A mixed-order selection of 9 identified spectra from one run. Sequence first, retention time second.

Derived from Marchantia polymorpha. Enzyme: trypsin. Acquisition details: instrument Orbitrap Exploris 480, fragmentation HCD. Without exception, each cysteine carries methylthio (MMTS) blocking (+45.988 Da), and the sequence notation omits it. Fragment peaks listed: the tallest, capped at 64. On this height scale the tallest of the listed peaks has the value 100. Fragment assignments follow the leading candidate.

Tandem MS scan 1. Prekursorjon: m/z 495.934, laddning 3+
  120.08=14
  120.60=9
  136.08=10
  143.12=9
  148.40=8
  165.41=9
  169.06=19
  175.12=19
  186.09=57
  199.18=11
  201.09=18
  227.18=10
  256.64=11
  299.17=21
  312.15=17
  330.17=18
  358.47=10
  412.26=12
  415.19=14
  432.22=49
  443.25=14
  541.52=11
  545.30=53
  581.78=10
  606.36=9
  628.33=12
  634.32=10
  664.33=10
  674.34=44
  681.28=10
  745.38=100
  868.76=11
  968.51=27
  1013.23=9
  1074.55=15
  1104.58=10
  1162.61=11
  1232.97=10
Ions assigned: y1+ (175.12), y3+ (432.22), y4+ (545.30), y5+ (674.34), y6+ (745.38), y9+ (1074.55), b2+ (186.09), b3+ (299.17), b4+ (412.26), b6+ (628.33), y3-NH3+ (415.19), b2-NH3+ (169.06), internal IL-CO (199.18), internal AE (201.09), internal IL (227.18), internal LDT-H2O (312.15), internal LDT (330.17), internal ILDT (443.25)
Rank 1: GQILDTIAEIQER
Confidence: confident
Other contenders: -
Recorded at 95.0 min

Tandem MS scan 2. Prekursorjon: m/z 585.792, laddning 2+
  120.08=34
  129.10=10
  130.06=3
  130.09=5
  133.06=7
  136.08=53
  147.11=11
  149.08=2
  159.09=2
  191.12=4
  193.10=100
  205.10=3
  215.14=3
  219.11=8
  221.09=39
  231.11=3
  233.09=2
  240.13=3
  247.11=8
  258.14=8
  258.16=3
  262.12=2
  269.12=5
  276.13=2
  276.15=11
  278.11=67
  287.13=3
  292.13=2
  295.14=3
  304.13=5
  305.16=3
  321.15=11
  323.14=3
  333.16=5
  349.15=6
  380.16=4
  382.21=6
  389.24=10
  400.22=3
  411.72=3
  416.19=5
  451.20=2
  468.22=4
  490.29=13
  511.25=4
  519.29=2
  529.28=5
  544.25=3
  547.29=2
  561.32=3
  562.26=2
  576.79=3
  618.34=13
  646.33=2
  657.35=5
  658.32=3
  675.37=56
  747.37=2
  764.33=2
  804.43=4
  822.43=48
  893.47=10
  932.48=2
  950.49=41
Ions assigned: y1+ (147.11), y2+ (276.15), y3+ (389.24), y4+ (490.29), y5+ (561.32), y6+ (618.34), y7+ (675.37), y8+ (822.43), y8++ (411.72), y9+ (893.47), y10+ (950.49), b2+ (221.09), b3+ (278.11), b4+ (349.15), y1-H2O+ (129.10), y1-NH3+ (130.09), y2-H2O+ (258.14), y7-H2O+ (657.35), y8-H2O+ (804.43), y10-H2O+ (932.48), b9-H2O+ (764.33), a2+ (193.10), a4+ (321.15), precursor-H2O++ (576.79), internal AF-CO (191.12), internal FG (205.10), internal TL (215.14), internal AF (219.11), internal FGG (262.12), internal GAF (276.13), internal GGAT (287.13), internal YGA (292.13), internal GAFG (333.16), imm. F (120.08), imm. Y (136.08)
Rank 1: GYGAFGGATLEK
Confidence: confident
Other contenders: -
Recorded at 63.6 min

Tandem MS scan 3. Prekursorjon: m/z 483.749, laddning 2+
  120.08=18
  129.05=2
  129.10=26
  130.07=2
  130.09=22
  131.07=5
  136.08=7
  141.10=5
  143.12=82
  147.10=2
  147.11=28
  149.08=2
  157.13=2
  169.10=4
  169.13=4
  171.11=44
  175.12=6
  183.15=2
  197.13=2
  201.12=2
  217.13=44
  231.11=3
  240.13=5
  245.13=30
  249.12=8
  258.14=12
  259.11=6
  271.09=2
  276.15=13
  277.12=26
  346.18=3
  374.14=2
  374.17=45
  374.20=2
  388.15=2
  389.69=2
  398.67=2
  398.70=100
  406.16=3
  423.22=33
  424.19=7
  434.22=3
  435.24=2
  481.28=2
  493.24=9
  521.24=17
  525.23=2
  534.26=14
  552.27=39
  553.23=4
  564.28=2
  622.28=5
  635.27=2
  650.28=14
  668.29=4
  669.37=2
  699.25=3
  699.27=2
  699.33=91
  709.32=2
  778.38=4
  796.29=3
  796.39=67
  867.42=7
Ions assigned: y1+ (147.11), y2+ (276.15), y3+ (423.22), y4+ (552.27), y5+ (699.33), y6+ (796.39), y6++ (398.70), y7+ (867.42), y7++ (434.22), b2+ (171.11), y1-H2O+ (129.10), y1-NH3+ (130.09), y2-H2O+ (258.14), y4-H2O+ (534.26), y6-H2O+ (778.38), y6-H2O++ (389.69), a2+ (143.12), internal AP-CO (141.10), internal AP (169.10), internal PF-CO (217.13), internal PF (245.13), internal FE-CO (249.12), internal FE-H2O (259.11), internal FE (277.12), internal PFE (374.17), internal EFE-H2O (388.15), internal EFE (406.16), internal FEF (424.19), internal PFEF (521.24), internal FEFE (553.23), internal PFEFE (650.28), imm. F (120.08)
Rank 1: VAPFEFEK
Confidence: confident
Other contenders: -
Recorded at 69.2 min

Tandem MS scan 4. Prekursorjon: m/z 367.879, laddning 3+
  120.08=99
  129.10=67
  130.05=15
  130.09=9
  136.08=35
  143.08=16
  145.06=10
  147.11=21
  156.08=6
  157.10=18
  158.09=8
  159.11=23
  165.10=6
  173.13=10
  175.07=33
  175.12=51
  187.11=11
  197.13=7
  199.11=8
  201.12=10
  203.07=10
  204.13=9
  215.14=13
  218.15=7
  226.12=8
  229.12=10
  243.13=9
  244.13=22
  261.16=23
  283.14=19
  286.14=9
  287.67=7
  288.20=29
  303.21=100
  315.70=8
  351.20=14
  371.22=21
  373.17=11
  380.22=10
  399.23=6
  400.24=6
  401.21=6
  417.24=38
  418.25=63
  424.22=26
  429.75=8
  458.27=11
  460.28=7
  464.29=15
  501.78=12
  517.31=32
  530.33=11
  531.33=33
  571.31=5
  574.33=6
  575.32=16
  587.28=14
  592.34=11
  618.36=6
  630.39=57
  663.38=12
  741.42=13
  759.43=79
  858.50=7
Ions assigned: y1+ (175.12), y2+ (303.21), y4+ (517.31), y5+ (630.39), y5++ (315.70), y6+ (759.43), y6++ (380.22), y7+ (858.50), y7++ (429.75), y8++ (458.27), y9++ (501.78), b2+ (187.11), b3+ (244.13), y1-NH3+ (158.09), y3-NH3+ (401.21), y6-H2O+ (741.42), y6-H2O++ (371.22), b3-H2O+ (226.12), a2+ (159.11), internal GV-CO (129.10), internal SG (145.06), internal GV (157.10), internal VE-CO (201.12), internal EL-CO (215.14), internal VE (229.12), internal EL (243.13), internal GVE (286.14), internal SGVE (373.17)
Rank 1: VSGVELVDKR
Confidence: confident
Other contenders: -
Recorded at 39.9 min

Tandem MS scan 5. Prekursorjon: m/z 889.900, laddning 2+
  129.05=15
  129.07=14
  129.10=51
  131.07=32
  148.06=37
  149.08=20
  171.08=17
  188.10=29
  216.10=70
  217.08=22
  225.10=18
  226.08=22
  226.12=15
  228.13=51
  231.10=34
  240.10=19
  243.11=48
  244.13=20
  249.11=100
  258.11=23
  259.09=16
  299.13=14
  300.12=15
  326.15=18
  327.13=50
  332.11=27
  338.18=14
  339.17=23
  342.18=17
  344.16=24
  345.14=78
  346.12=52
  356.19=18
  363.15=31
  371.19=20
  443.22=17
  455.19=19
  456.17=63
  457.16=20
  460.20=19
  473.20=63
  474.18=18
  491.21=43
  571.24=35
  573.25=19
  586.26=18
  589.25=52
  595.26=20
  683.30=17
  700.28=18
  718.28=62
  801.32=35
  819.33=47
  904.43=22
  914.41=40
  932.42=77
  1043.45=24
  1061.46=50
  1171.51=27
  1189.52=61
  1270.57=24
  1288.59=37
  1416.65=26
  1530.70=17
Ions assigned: y1+ (148.06), y2+ (249.11), y3+ (363.15), y4+ (491.21), b2+ (217.08), b3+ (332.11), b4+ (460.20), b5+ (589.25), b6+ (718.28), b7+ (819.33), b8+ (932.42), b9+ (1061.46), b10+ (1189.52), b10++ (595.26), b11+ (1288.59), b12+ (1416.65), b13+ (1530.70), y2-H2O+ (231.10), y3-H2O+ (345.14), y3-NH3+ (346.12), y4-H2O+ (473.20), y4-NH3+ (474.18), y5-NH3+ (573.25), b5-H2O+ (571.24), b6-H2O+ (700.28), b7-H2O+ (801.32), b8-H2O+ (914.41), b9-H2O+ (1043.45), b10-H2O+ (1171.51), b10-H2O++ (586.26), b11-H2O+ (1270.57), a8+ (904.43), internal NT-CO (188.10), internal NT (216.10), internal QV (228.13), internal EQ-H2O (240.10), internal QN (243.11), internal DK (244.13), internal EQ (258.11), internal EE (259.09), internal QNT-H2O (326.15), internal VQN (342.18), internal QNT (344.16), internal QVQ (356.19), internal LEQ (371.19), internal VQNT (443.22)
Rank 1: TDDKEETLEQVQNTE
Confidence: confident
Other contenders: -
Recorded at 55.4 min

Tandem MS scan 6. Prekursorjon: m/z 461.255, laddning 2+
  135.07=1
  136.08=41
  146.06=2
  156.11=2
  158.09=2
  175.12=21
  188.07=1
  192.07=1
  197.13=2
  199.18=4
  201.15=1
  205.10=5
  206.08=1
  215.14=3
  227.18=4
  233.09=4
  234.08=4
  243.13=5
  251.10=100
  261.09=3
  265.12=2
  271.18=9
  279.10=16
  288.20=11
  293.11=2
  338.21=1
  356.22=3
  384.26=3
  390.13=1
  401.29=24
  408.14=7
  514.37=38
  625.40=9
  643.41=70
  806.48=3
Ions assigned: y1+ (175.12), y2+ (288.20), y3+ (401.29), y4+ (514.37), y5+ (643.41), y6+ (806.48), b2+ (279.10), b3+ (408.14), y1-NH3+ (158.09), y2-NH3+ (271.18), y3-NH3+ (384.26), y5-H2O+ (625.40), b2-H2O+ (261.09), b3-H2O+ (390.13), a2+ (251.10), internal II-CO (199.18), internal EI-CO (215.14), internal II (227.18), internal EI (243.13), internal YE-CO (265.12), internal YE (293.11), internal EII-H2O (338.21), internal EII (356.22), imm. Y (136.08)
Rank 1: DYEIIIR
Confidence: confident
Other contenders: -
Recorded at 84.5 min

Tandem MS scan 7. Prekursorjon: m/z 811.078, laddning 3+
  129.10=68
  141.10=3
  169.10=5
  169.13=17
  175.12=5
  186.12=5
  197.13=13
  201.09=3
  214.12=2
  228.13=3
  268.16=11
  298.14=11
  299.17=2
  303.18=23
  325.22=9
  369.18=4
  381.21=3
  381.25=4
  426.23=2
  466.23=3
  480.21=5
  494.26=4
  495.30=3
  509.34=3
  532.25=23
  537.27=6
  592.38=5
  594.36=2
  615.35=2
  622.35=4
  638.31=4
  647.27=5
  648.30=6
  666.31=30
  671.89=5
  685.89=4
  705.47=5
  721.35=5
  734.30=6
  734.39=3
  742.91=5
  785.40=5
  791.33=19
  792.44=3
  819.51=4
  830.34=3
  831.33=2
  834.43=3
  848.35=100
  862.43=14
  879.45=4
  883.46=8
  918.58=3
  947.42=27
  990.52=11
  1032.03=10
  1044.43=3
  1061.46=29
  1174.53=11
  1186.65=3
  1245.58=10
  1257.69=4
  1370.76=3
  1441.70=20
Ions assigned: y1+ (175.12), y3+ (303.18), y6+ (532.25), y7+ (647.27), y8+ (734.30), y9+ (791.33), y10+ (848.35), y11+ (947.42), y12+ (1061.46), y13+ (1174.53), y14+ (1245.58), y16+ (1441.70), y16++ (721.35), y17++ (785.40), y19++ (883.46), y22++ (1032.03), b3+ (369.18), b4+ (466.23), b5+ (537.27), b6+ (666.31), b8+ (862.43), b9+ (990.52), b11+ (1186.65), b12+ (1257.69), b13+ (1370.76), b13++ (685.89), b14++ (742.91), b15++ (792.44), y10-H2O+ (830.34), y10-NH3+ (831.33), y12-NH3+ (1044.43), b6-H2O+ (648.30), b14-NH3++ (734.39), a6+ (638.31), a8+ (834.43), internal PA-CO (141.10), internal PA (169.10), internal PV-CO (169.13), internal NV-CO (186.12), internal PV (197.13), internal AE (201.09), internal NV (214.12), internal LN (228.13), internal PVA (268.16), internal PAE (298.14), internal ALN (299.17), internal PVK (325.22), internal PVAL (381.25), internal EKPA (426.23), internal PAEPV (494.26), internal PVALN (495.30), internal PVKPVA (592.38), internal PAEPVK (622.35)
Rank 1: [Gln->pyro-Glu]-QEKPAEPVKPVALNVGGSDGGDGAR
Confidence: confident
Other contenders: -
Recorded at 59.1 min

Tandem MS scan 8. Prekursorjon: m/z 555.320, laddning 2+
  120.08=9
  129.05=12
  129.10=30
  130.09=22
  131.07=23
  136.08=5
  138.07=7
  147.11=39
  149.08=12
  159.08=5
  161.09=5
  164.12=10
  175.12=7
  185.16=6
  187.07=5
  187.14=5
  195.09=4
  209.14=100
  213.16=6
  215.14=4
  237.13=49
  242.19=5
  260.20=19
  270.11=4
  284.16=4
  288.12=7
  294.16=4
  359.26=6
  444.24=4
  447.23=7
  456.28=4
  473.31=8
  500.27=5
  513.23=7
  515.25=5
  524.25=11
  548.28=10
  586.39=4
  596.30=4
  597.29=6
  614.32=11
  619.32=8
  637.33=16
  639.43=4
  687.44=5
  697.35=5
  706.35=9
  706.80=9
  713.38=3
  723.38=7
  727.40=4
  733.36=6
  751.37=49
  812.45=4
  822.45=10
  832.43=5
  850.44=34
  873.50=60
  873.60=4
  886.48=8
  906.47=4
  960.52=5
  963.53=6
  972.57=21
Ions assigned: y1+ (147.11), y2+ (260.20), y3+ (359.26), y4+ (473.31), y5+ (586.39), y6+ (687.44), y8+ (873.50), y9+ (972.57), b2+ (237.13), b3+ (294.16), b5+ (524.25), b6+ (637.33), b7+ (751.37), b8+ (850.44), b9+ (963.53), y1-H2O+ (129.10), y1-NH3+ (130.09), y2-H2O+ (242.19), y4-NH3+ (456.28), b6-H2O+ (619.32), b7-H2O+ (733.36), b8-H2O+ (832.43), a2+ (209.14), a7+ (723.38), a8+ (822.45), internal GE-CO (159.08), internal VL-CO (185.16), internal GE (187.07), internal TL-CO (187.14), internal VL (213.16), internal TL (215.14), internal GET-H2O (270.11), internal GET (288.12)
Rank 1: HVGETLNVLK
Confidence: confident
Other contenders: -
Recorded at 46.9 min

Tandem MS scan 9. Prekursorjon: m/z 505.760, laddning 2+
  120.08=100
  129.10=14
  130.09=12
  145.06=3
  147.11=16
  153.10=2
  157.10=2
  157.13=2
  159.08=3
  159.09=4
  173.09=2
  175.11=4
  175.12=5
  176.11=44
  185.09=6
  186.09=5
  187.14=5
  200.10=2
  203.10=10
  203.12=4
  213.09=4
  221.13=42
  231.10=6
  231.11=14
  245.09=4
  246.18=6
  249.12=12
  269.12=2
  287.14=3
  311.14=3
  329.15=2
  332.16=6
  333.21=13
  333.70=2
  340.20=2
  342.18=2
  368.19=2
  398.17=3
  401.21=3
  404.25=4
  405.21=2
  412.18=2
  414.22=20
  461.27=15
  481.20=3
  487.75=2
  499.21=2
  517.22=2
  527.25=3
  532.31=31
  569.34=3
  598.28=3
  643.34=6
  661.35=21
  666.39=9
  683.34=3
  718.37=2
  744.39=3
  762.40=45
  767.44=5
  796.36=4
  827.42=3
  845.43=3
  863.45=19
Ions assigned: y1+ (147.11), y2+ (246.18), y3+ (333.21), y4+ (404.25), y5+ (461.27), y6+ (532.31), y7+ (661.35), y8+ (762.40), y9+ (863.45), b2+ (249.12), y1-H2O+ (129.10), y1-NH3+ (130.09), y7-H2O+ (643.34), y8-H2O+ (744.39), y9-H2O+ (845.43), b2-H2O+ (231.11), b3-H2O+ (332.16), a2+ (221.13), internal AS (159.08), internal TT-CO (175.11), internal TT-H2O (185.09), internal AGA (200.10), internal TT (203.10), internal TE-H2O (213.09), internal TE (231.10), internal AGAS (287.14), internal EAGA (329.15), imm. F (120.08)
Rank 1: FTTEAGASVK
Confidence: confident
Other contenders: -
Recorded at 33.2 min